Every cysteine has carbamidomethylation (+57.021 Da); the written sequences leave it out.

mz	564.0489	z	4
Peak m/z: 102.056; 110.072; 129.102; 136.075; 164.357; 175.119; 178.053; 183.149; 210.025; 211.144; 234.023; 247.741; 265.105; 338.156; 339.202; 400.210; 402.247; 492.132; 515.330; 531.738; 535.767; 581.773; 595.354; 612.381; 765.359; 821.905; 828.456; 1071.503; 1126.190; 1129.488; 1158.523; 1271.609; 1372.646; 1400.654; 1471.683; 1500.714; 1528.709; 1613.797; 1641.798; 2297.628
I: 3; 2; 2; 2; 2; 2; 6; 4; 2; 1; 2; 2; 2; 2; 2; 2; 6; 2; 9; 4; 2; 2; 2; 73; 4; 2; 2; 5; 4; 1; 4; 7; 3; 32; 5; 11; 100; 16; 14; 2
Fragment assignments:
| m/z | ion |
|---|---|
| 175.12 | y1 +R |
| 402.25 | y3 +QV |
| 515.33 | y4 +L |
| 612.38 | y5 +P |
| 400.21 | b3 +GWR |
| 1071.50 | b9 |
| 1158.52 | b10 +S |
| 1271.61 | b11 +L |
| 1400.65 | b12 +E |
| 1471.68 | b13 +A |
| 1528.71 | b14 +G |
| 1641.80 | b15 +L |
| 595.35 | y5-NH3 |
| 1500.71 | a14 |
| 1613.80 | a15 |
| 183.15 | internal LP-CO |
| 211.14 | internal LP |
| 339.20 | internal PLQ |
| 102.06 | E immonium |
Likeliest peptide: GWRPSSREDSLEAGLPLQVR [0.99]
Monoisotopic mass: 2252.1662 Da
Precursor mass error: +0.1 ppm
Share of listed intensity explained: 85%
Bonds covered: 11 of 19
Protein: Chromogranin-A (CHGA, P10645)
Measured neutral mass: 2252.166 Da
Stretches of unproven order: G1-R3, P4-D9, Q18-V19

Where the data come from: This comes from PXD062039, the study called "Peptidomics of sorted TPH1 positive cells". The specimen is from Homo sapiens. Human duodenal organoids with TPH1-Venus labelled enterochromaffin cells were sorted by FACS into fluorescent (TPH1 positive) and non-fluorescent (negative) populations. Peptidomics compared the two populations from independent sorts. Take into account that no protease digestion was applied to these peptides. The instrument in this experiment was Q Exactive.